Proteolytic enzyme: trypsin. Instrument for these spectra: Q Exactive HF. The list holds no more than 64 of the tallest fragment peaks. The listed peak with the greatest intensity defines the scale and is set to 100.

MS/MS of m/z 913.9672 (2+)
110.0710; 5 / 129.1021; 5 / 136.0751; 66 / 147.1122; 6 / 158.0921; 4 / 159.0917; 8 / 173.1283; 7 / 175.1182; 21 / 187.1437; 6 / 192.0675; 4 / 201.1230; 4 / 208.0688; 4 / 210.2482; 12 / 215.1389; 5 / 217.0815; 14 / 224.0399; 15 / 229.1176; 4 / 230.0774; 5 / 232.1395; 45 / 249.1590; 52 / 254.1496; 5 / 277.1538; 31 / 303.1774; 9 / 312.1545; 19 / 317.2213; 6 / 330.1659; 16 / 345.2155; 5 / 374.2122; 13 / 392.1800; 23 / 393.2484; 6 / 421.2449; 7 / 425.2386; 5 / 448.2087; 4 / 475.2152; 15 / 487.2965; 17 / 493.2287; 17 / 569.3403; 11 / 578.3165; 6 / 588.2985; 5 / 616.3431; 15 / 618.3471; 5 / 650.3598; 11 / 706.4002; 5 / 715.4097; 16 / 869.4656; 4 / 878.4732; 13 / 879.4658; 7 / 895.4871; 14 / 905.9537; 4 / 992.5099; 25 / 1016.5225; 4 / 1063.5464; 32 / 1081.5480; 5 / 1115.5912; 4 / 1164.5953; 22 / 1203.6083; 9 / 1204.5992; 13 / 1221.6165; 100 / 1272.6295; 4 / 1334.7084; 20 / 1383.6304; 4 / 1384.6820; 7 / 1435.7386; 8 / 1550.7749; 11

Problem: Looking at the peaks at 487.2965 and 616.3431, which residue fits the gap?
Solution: The gap equals 129.0466 and corresponds to glutamate (E), which has a residue mass of 129.0426.

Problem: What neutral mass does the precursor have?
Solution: The calculation (m/z − 1.00728) × 2 returns 1825.920 Da.

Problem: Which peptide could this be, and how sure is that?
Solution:
- YLDTLGTANYVELAQR, 99%

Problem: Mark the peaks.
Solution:
mz,ion
136.0751,imm Y
158.0921,y1-NH3
175.1182,y1
187.1437,internal TL-CO
201.1230,internal LD-CO
215.1389,internal TL
217.0815,internal DT
229.1176,internal LD
249.1590,a2
277.1538,b2
303.1774,y2
312.1545,internal LDT-H2O
330.1659,internal LDT
374.2122,y3
392.1800,b3
475.2152,b4-H2O
487.2965,y4
493.2287,b4
588.2985,b5-H2O
616.3431,y5
715.4097,y6
878.4732,y7
992.5099,y8
1063.5464,y9
1164.5953,y10
1203.6083,y11-H2O
1204.5992,y11-NH3
1221.6165,y11
1334.7084,y12
1435.7386,y13
1550.7749,y14

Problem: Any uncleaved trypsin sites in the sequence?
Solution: Zero missed sites.

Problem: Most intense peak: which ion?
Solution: m/z: 1221.6165 | Ion: y11 | Description: the last 11 residues (GTANYVELAQR), charge 1+